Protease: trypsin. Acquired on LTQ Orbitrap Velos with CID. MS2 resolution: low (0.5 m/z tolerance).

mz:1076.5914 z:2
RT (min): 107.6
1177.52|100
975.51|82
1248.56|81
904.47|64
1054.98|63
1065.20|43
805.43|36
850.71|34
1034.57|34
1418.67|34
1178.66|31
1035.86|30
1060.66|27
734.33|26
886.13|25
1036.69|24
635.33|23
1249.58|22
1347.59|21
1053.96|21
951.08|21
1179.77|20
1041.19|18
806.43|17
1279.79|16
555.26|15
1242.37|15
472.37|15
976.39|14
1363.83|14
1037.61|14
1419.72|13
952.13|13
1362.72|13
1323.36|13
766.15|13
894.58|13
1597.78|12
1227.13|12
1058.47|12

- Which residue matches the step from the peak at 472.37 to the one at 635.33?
  Taking the difference yields 162.96, in agreement with tyrosine (Y), residue mass 163.06.

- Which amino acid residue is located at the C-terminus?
  Arginine (R).

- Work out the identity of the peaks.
  472.37	b2
555.26	y5
635.33	b3
734.33	b4
805.43	b5
806.43	b5 isotope
894.58	y8
904.47	b6
975.51	b7
976.39	b7 isotope
1177.52	y10
1178.66	y10 isotope
1248.56	y11
1249.58	y11 isotope
1347.59	y12
1418.67	y13
1419.72	y13 isotope
1597.78	b12

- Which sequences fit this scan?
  {"[TMT6plex]-IEYVAVAPWPLEPEGPR": "99%"}

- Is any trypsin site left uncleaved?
  It has none.

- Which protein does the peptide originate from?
  KICSTOR complex protein SZT2 (Szt2, A2A9C3), residues 439 to 455.

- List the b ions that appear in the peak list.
  b2, b3, b4, b5, b6, b7 and b12.